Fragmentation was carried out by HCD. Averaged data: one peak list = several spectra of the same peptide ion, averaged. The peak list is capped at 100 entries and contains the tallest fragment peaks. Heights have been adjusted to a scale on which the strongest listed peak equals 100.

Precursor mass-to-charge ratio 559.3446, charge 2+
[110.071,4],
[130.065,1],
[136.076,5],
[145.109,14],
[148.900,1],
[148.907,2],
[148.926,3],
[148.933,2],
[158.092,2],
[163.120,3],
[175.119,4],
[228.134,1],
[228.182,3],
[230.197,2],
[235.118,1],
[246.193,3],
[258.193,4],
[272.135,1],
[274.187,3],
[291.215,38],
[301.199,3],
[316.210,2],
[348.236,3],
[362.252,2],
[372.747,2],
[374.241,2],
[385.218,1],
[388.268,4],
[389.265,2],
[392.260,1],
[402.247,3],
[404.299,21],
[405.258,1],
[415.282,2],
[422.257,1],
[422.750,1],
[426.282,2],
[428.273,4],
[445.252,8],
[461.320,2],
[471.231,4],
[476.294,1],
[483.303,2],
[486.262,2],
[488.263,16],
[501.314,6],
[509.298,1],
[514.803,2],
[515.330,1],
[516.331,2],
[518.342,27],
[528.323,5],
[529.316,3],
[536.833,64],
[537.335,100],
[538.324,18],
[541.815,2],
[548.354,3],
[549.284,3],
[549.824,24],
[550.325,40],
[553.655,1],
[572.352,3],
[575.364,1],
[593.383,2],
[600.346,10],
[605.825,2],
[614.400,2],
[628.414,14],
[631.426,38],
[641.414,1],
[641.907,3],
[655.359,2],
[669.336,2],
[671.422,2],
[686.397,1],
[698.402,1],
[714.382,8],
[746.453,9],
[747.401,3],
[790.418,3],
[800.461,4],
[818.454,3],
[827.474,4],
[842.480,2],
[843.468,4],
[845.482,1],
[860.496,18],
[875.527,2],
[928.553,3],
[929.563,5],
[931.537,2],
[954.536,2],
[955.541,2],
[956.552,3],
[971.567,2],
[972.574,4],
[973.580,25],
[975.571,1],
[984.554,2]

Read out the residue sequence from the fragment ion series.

Neutral mass 1116.675 Da (precursor m/z 559.3446, 2+).

y ladder from the C-terminus, baseline water + proton = 19.018:
y1 291.215: +272.197 = K(+144.10)
y2 404.299: +113.084 = L/I
y3 518.342: +114.043 = N
y4 631.426: +113.084 = L/I
y5 746.453: +115.027 = D
y6 860.496: +114.043 = N
End of the y ladder to MH+: 257.19 = L/I with the terminal +144.10

b fragments, read from the N-terminus, starting with one proton (1.007):
b1 258.193: +257.186 = L/I with the terminal +144.10
b? 600.346: +342.153 = a stretch of undetermined residues
b? 827.474: +227.128 = a gap that could be A + R, or L/I + N, or Q + V
Step from the last b ion to MH+ less water: 272.20 = K(+144.10)

We match the spectrum to (itraq4)-LNDINLK(itraq4), calculated mass 1116.675 Da. The steps do not tell L from I, so the letters chosen there are not shown by the ladders.

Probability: 98%
Annotated peaks:
145.109 cleaved tag
230.197 a(1)
258.193 b(1)
274.187 y(1)-NH3
291.215 y(1)
404.299 y(2)
501.314 y(3)-NH3
518.342 y(3)
572.352 a(4)
600.346 b(4)
614.400 y(4)-NH3
631.426 y(4)
746.453 y(5)
827.474 b(6)
842.480 y(6)-H2O
843.468 y(6)-NH3
860.496 y(6)